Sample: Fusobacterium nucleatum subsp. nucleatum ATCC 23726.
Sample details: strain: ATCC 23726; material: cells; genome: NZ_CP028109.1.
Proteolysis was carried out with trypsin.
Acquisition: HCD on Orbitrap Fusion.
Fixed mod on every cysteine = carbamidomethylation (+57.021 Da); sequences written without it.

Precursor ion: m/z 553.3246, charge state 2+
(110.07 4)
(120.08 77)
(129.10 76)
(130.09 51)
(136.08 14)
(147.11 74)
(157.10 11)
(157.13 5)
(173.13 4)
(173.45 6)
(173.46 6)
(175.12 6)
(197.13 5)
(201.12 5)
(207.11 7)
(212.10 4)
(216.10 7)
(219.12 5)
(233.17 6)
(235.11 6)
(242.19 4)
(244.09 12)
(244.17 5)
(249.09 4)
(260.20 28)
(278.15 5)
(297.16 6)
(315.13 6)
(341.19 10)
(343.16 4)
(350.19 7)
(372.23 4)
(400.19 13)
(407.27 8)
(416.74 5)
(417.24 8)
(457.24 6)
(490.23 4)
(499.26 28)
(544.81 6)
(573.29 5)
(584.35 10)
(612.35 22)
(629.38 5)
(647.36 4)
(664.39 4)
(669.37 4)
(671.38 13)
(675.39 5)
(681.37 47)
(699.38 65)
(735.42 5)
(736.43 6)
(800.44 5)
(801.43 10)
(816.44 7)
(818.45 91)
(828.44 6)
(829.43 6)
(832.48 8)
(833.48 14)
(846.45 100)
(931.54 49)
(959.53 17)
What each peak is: y1 +K at 147.11, y2 +I at 260.20, y3 +F at 407.27, b3 +RNE at 400.19, b4 +V at 499.26, b5 +I at 612.35, b6 +S at 699.38, b6(2+) at 350.19, b7 +F at 846.45, b8 +I at 959.53, y1-H2O at 129.10, y1-NH3 at 130.09, y2-H2O at 242.19, b6-H2O at 681.37, b6-H2O(2+) at 341.19, b7-H2O at 828.44, b7-NH3 at 829.43, a5 at 584.35, a6 at 671.38, a7 at 818.45, a8 at 931.54, p-NH3(2+) at 544.81, int. IS-CO at 173.13, int. IS at 201.12, int. SF-CO at 207.11, int. NE-CO at 216.10, int. SF at 235.11, int. NE at 244.09, int. NEV at 343.16, imm. F at 120.08
Best match: RNEVISFIK, 99%
Elemental formula: C50H84N14O14 | Theoretical neutral mass: 1104.6291 Da | Cleavages seen: 6 of 8 | Source protein: Methionine--tRNA ligase (metG, Q8RE57) | Protein's organism: Fusobacterium nucleatum | Measured neutral mass: 1104.635 Da